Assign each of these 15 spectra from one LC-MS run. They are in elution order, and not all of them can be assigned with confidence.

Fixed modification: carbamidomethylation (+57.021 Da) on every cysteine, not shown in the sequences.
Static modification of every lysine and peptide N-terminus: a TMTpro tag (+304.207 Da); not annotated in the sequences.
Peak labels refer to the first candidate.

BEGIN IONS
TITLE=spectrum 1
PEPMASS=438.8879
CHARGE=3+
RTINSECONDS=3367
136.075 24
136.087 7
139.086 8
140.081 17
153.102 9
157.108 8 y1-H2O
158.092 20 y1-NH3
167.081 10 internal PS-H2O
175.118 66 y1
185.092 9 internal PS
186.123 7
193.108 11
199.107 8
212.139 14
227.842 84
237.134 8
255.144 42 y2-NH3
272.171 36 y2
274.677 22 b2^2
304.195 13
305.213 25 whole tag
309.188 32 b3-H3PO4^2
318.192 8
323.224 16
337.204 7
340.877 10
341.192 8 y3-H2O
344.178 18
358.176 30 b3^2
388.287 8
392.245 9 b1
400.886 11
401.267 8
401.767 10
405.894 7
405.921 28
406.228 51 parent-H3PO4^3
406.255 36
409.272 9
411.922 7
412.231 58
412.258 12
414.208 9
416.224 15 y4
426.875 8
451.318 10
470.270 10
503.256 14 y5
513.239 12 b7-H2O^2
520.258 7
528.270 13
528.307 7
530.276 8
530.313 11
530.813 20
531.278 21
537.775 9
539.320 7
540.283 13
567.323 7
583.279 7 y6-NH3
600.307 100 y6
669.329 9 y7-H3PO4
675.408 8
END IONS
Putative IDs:
1) SRS(ph)PSGSPR: near certain
Chemical formula: C44[13C]7H89N16[15N]2O20P
Share of listed intensity explained: 45%
Backbone bonds with an ion: 7 of 8
Order taken from the database: G6-S7

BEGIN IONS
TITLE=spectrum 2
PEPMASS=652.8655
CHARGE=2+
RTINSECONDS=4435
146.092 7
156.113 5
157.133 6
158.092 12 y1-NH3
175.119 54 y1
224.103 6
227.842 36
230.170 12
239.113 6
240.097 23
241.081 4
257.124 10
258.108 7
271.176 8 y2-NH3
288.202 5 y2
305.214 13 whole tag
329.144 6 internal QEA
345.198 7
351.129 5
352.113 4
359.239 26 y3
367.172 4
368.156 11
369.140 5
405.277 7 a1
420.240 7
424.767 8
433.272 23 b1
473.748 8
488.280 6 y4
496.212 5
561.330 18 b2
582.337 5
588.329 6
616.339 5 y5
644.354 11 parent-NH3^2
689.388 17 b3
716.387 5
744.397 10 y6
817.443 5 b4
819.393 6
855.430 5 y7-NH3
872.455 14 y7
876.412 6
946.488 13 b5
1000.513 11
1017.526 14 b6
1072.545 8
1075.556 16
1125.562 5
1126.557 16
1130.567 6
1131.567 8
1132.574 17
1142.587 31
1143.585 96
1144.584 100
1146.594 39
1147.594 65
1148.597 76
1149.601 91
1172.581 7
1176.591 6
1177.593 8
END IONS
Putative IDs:
1) QQQQEALR: near certain
Chemical formula: C48[13C]7H94N16[15N]2O18
Share of listed intensity explained: 25%
Backbone bonds with an ion: 7 of 7
Order taken from the database: none

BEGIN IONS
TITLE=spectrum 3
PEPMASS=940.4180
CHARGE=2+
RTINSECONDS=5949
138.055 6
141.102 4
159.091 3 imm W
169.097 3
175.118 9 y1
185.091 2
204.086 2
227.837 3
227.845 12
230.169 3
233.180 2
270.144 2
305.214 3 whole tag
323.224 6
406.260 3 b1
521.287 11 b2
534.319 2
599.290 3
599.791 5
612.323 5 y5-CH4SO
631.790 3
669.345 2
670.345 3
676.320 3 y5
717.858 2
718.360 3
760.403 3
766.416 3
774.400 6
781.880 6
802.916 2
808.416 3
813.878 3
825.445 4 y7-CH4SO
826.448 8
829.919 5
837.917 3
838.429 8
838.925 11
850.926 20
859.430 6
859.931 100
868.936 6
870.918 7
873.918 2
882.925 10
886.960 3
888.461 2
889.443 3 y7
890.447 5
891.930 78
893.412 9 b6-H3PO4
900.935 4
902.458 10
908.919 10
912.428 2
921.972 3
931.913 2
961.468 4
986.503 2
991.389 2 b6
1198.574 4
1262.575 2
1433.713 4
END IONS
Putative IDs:
1) TDS(ph)TSDGRPAWM(ox)R: long shot
2) TDSTS(ph)DGRPAWM(ox)R: long shot
3) TDST(ph)SDGRPAWM(ox)R: long shot
These differ only in where the modification sits.

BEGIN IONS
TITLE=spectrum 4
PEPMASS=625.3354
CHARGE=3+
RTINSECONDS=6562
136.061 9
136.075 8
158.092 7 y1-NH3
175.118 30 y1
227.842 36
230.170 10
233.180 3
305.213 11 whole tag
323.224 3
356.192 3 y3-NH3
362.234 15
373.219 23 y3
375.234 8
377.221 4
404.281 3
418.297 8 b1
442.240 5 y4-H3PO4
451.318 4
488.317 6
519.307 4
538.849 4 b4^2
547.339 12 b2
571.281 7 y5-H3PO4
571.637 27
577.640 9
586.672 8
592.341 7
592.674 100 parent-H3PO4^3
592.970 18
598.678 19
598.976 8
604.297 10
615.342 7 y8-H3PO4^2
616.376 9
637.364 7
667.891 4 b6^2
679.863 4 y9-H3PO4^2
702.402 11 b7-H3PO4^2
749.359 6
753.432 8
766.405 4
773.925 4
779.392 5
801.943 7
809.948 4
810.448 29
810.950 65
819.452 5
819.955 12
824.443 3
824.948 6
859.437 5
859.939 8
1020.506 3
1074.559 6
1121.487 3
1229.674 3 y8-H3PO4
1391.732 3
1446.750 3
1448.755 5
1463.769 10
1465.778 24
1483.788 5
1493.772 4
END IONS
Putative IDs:
1) LEPKEES(ph)PTR: near certain
Chemical formula: C66[13C]14H135N16[15N]4O28P
Share of listed intensity explained: 34%
Backbone bonds with an ion: 6 of 9
Order taken from the database: P3-K4, P8-T9

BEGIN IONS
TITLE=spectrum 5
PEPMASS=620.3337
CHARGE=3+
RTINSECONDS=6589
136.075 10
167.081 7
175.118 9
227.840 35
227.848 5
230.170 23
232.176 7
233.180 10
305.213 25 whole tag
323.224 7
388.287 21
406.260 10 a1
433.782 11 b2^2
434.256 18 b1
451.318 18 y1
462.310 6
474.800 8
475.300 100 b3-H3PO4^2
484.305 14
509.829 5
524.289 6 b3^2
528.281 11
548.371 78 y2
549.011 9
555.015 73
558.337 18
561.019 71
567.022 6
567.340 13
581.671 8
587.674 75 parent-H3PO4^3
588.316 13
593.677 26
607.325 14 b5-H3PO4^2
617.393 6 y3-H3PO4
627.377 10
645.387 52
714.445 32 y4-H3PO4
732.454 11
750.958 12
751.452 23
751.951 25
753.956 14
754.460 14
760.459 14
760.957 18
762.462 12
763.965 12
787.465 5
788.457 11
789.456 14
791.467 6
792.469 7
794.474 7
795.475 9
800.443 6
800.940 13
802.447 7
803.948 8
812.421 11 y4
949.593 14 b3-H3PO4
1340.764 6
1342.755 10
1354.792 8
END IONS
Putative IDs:
1) EKT(ph)PS(ph)PK: near certain
Chemical formula: C58[13C]21H136N12[15N]6O27P2
Share of listed intensity explained: 36%
Backbone bonds with an ion: 5 of 6
Order taken from the database: P4-S5

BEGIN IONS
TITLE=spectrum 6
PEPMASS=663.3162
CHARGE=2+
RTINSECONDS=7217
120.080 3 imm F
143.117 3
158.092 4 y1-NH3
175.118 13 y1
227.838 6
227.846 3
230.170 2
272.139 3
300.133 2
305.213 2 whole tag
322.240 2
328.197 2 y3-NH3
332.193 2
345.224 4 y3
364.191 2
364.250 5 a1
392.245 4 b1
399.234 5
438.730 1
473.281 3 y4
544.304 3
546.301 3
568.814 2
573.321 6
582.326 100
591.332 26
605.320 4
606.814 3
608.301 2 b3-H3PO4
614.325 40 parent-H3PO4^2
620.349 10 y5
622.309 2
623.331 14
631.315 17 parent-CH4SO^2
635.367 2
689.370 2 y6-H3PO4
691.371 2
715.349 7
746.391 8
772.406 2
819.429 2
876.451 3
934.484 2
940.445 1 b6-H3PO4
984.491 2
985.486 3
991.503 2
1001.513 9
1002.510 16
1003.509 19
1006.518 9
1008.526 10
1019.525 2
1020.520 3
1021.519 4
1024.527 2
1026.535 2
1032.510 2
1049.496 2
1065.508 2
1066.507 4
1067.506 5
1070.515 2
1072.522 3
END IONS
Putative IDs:
1) SM(ox)S(ph)FQGIR: very likely
Chemical formula: C47[13C]7H90N13[15N]2O19PS
Share of listed intensity explained: 26%
Backbone bonds with an ion: 5 of 7
Order taken from the database: M2-S3, G6-I7

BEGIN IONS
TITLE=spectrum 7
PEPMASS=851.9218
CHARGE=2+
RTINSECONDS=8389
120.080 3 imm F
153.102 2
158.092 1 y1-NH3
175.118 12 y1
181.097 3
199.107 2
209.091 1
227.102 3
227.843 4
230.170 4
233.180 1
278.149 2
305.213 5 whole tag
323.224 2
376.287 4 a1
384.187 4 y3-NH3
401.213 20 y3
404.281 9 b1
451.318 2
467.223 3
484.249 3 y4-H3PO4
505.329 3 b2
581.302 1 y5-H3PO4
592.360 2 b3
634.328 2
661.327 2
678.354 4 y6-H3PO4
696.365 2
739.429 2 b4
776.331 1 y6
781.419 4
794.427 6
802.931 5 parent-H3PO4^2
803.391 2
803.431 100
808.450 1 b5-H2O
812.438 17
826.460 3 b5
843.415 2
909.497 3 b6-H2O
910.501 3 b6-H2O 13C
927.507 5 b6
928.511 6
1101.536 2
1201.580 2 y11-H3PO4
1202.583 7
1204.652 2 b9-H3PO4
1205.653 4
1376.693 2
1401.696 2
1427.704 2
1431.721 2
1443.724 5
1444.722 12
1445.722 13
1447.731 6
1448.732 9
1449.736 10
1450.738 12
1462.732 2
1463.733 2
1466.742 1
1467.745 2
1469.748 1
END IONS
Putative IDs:
1) VTSFSTPPT(ph)PER: near certain
Chemical formula: C66[13C]7H117N16[15N]2O26P
Share of listed intensity explained: 27%
Backbone bonds with an ion: 8 of 11
Order taken from the database: P7-T9, P10-E11

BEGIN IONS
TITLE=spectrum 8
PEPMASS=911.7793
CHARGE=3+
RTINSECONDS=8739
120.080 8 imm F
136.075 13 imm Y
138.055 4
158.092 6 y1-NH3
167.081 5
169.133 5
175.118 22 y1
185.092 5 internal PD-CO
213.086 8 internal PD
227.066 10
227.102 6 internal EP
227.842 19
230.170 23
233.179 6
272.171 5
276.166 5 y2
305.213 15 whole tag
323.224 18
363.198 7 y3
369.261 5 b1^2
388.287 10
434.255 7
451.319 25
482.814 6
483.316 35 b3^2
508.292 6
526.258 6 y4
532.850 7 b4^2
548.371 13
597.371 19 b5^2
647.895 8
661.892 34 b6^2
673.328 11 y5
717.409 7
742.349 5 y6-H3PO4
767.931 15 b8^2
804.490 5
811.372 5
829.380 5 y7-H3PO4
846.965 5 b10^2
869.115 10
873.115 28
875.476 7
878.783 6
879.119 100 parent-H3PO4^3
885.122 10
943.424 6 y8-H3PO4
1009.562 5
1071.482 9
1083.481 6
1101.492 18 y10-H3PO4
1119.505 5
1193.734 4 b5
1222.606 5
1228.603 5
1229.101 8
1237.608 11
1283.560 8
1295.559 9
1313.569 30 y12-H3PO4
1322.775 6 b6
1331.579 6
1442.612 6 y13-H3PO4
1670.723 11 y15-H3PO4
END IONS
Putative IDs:
1) KLDVEEPDSANSS(ph)FYSTR: very likely
2) KLDVEEPDSANS(ph)SFYSTR: long shot
These differ only in where the modification sits.
Chemical formula: C103[13C]14H184N25[15N]4O43P
Share of listed intensity explained: 56%
Backbone bonds with an ion: 12 of 17
Order taken from the database: L2-D3, P7-D8, S9-A10, N11-S13

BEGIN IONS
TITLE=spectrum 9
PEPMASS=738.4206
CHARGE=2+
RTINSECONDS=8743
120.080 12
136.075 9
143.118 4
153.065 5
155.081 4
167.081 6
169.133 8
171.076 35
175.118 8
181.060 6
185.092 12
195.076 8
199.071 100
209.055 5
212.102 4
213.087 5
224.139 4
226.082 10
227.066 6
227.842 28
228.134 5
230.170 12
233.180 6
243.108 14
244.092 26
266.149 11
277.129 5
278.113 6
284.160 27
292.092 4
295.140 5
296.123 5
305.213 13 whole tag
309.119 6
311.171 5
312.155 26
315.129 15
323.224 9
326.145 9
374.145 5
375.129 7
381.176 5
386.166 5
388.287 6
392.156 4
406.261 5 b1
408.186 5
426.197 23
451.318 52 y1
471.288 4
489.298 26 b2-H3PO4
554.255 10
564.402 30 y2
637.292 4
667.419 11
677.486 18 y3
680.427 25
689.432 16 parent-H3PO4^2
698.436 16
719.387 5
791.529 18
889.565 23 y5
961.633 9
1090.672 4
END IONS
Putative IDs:
1) TT(ph)PDLIK: likely
2) TT(ph)PDIIK: long shot
Leucine and isoleucine cannot be told apart here.

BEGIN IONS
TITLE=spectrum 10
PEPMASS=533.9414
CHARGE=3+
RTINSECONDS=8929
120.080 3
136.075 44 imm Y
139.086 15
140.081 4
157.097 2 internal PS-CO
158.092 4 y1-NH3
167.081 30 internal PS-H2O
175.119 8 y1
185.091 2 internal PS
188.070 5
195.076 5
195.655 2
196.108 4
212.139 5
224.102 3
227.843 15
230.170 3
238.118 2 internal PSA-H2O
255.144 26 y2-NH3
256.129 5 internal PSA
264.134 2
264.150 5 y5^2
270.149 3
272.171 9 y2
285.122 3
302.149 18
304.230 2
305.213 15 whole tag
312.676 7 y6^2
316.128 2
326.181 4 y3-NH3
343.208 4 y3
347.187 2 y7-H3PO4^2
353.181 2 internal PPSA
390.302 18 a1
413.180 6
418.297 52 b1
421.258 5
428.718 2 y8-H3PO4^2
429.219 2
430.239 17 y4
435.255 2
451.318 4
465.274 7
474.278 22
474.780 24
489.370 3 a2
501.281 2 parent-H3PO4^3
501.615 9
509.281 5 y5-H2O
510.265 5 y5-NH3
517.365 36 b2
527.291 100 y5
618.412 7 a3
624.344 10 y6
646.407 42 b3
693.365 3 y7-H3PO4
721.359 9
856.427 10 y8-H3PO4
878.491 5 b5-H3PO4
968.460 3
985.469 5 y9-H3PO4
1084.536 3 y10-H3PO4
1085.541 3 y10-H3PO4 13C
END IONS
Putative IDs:
1) IVEYS(ph)PPSAPR: near certain
Chemical formula: C63[13C]7H112N15[15N]2O23P
Share of listed intensity explained: 73%
Backbone bonds with an ion: 9 of 10
Order taken from the database: Y4-S5

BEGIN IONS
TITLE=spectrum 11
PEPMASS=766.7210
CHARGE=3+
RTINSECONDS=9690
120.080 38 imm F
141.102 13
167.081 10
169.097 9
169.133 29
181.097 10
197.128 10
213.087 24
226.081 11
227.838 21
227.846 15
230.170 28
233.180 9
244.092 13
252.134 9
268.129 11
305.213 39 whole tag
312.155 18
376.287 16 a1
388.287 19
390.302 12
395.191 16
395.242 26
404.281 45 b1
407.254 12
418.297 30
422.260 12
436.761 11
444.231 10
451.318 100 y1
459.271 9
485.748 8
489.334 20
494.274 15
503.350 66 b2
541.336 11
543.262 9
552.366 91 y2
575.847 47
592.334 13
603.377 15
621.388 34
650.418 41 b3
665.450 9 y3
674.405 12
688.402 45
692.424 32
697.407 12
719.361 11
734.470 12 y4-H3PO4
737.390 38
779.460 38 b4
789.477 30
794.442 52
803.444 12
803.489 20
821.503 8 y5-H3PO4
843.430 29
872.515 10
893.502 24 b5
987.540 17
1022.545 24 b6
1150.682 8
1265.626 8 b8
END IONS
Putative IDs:
1) VVFENEQDNSS(ph)LTK: likely
2) VVFENEQDNS(ph)SLTK: long shot
These differ only in where the modification sits.

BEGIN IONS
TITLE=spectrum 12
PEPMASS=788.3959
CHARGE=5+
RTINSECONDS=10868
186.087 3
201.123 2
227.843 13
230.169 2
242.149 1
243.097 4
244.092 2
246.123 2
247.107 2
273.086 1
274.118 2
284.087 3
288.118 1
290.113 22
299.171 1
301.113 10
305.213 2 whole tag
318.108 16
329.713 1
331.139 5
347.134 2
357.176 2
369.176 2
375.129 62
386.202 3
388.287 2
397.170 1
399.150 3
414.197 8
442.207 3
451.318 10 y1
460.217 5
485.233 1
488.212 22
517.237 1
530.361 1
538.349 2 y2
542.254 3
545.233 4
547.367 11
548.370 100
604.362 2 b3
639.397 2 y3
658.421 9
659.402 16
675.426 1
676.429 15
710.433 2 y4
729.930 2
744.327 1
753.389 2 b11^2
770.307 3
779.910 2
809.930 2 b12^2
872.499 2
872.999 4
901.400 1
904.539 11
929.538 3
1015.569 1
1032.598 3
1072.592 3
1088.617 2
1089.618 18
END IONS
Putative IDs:
1) EVAATEEDVTRLPSPTS(ph)PFSSLSQDQAATSK: long shot
2) EVAATEEDVTRLPS(ph)PTSPFSSLSQDQAATSK: long shot
3) EVAATEEDVTRLPSPTSPFSSLS(ph)QDQAATSK: long shot
4) EVAATEEDVTRLPSPTSPFSS(ph)LSQDQAATSK: long shot
These differ only in where the modification sits.

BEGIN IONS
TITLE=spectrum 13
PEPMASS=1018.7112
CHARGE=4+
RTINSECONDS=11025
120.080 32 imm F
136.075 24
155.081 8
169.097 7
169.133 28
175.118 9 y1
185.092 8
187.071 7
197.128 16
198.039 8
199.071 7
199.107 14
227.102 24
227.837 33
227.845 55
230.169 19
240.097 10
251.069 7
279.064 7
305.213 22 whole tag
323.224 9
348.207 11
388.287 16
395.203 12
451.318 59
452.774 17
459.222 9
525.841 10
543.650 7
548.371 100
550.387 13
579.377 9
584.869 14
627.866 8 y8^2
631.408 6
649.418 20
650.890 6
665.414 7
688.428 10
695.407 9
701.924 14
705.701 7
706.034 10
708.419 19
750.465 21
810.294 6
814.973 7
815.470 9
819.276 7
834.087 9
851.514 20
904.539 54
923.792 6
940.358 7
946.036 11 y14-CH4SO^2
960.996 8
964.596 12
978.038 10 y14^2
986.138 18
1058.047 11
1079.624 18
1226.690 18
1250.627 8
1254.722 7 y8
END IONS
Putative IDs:
1) GDM(ox)S(ph)DEDDENEFFDAPEIITM(ox)PENLGHKR: toss-up

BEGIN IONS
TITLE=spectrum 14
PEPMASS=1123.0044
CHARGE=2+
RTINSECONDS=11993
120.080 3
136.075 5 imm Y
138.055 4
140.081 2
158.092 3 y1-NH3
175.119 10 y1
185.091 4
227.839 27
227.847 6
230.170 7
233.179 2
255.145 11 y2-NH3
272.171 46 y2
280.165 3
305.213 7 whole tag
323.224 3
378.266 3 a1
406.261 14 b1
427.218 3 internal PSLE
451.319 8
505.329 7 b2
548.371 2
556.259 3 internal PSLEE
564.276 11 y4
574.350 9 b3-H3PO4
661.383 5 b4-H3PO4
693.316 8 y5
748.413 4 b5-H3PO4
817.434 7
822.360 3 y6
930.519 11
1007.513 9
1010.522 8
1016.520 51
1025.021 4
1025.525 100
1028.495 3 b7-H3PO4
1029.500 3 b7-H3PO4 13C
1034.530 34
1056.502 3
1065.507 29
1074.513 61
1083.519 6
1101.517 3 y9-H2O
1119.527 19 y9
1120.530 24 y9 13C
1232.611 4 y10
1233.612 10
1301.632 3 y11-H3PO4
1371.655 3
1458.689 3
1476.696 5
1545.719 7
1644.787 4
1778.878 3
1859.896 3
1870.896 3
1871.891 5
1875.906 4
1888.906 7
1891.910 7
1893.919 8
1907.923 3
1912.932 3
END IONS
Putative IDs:
1) TVS(ph)SSS(ph)LPSLEEYEPR: likely
2) TVSS(ph)SS(ph)LPSLEEYEPR: long shot
3) TVSSS(ph)S(ph)LPSLEEYEPR: long shot
These differ only in where the modification sits.

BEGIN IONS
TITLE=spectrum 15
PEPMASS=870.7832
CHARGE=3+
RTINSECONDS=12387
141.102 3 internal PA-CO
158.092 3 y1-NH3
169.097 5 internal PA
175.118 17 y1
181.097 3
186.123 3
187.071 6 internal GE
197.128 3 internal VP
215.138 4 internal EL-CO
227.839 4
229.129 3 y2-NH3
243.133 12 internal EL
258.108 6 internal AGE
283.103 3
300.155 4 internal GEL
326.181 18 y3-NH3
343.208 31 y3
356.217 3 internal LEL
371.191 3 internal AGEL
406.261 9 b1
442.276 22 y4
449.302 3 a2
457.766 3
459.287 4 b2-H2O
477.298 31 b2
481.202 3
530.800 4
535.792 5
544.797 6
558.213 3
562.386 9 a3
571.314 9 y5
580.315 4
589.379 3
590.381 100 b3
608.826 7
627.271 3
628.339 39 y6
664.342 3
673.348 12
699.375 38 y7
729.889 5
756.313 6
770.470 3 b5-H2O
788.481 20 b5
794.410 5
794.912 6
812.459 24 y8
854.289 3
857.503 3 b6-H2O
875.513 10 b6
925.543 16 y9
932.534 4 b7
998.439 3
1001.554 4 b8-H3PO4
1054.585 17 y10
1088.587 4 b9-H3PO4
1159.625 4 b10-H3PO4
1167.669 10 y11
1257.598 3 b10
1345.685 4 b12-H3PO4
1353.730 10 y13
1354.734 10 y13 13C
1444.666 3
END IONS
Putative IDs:
1) TALPTSGS(ph)SAGELELLAGEVPAR: likely
2) TALPTSGSS(ph)AGELELLAGEVPAR: long shot
These differ only in where the modification sits.

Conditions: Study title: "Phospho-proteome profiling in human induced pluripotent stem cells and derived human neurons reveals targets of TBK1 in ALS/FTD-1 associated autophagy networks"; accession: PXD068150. The sample derives from Homo sapiens. Sample conditions: method: TMTpro 18-plex, Orbitrap HCD MS2. Peptides were produced with trypsin as the protease. Frag. method: HCD.